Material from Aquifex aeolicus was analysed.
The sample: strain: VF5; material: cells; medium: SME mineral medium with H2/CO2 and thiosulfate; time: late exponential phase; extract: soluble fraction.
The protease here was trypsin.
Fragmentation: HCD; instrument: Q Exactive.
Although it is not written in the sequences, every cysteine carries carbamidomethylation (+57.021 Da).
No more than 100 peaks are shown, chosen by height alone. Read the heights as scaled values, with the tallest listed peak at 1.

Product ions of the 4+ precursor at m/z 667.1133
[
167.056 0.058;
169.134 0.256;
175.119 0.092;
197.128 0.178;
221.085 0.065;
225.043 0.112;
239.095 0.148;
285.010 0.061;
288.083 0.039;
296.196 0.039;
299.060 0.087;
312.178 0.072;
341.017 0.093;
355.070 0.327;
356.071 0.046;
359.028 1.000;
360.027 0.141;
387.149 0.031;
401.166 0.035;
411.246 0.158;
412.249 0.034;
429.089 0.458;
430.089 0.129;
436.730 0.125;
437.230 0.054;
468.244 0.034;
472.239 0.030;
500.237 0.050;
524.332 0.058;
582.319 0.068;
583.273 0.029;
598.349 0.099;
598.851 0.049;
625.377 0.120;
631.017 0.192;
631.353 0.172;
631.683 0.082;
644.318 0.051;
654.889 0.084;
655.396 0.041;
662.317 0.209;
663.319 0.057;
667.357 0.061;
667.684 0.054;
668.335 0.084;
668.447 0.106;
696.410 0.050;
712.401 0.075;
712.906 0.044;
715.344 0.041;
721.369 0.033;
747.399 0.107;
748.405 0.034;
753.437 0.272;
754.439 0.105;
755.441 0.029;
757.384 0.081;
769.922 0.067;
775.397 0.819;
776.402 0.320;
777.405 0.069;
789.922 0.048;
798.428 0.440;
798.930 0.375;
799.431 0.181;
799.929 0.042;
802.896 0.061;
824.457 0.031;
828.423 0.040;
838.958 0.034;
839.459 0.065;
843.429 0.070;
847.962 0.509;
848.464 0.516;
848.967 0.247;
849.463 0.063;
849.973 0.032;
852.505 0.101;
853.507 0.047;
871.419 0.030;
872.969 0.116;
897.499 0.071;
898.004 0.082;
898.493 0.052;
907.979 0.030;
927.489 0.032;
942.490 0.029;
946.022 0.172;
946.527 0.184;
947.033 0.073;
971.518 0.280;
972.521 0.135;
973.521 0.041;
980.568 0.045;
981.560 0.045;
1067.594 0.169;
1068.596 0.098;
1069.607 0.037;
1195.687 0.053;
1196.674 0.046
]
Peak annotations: 169.134 internal PV-CO, 175.119 y1, 197.128 internal PV, 288.083 internal GDD, 296.196 internal PVV, 312.178 y2, 387.149 internal EEAG, 401.166 internal GDDI, 411.246 y3, 412.249 y3 iso1, 436.730 b8²⁺, 437.230 b8²⁺ iso1, 468.244 internal PVVGD, 472.239 internal DDIK, 524.332 y4, 583.273 internal PVVGDD, 598.349 y11²⁺, 598.851 y11²⁺ iso1, 625.377 y5, 631.017 y18³⁺, 631.353 y18³⁺ iso1, 631.683 y18³⁺ iso2, 654.889 y12²⁺, 655.396 y12²⁺ iso1, 662.317 b6, 663.319 b6 iso1, 696.410 y6, 712.401 y13²⁺, 712.906 y13²⁺ iso1, 747.399 a7, 748.405 a7 iso1, 753.437 y7, 754.439 y7 iso1, 755.441 y7 iso2, 757.384 b7-H2O, 769.922 y14²⁺, 775.397 b7, 776.402 b7 iso1, 777.405 b7 iso2, 789.922 y15-NH3²⁺, 798.428 y15²⁺, 798.930 y15²⁺ iso1, 799.431 y15²⁺ iso2, 799.929 y15²⁺ iso3, 838.958 y16-H2O²⁺, 839.459 y16-H2O²⁺ iso1, 847.962 y16²⁺, 848.464 y16²⁺ iso1, 848.967 y16²⁺ iso2, 849.463 y16²⁺ iso3, 852.505 y8, 853.507 y8 iso1, 897.499 y17²⁺, 898.004 y17²⁺ iso1, 946.022 y18²⁺, 946.527 y18²⁺ iso1, 947.033 y18²⁺ iso2, 971.518 b9, 972.521 b9 iso1, 973.521 b9 iso2, 980.568 y9, 1067.594 y10, 1068.596 y10 iso1, 1069.607 y10 iso2, 1195.687 y11
Rank 1: KFEEAGIPVVGDDIKSQVGATIVHR, very high
PTMs: none
Precursor mass error: +0.2 ppm
Matched intensity: 69%
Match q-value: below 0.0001
Source protein: Myo-inositol-1-phosphate synthase GAPDH-like domain-containing protein (aq_1763, O67641)
Residues: 178-202
Taxon: Aquifex aeolicus
Precursor neutral mass: 2664.424 Da
Order not shown by the fragments: K1-G6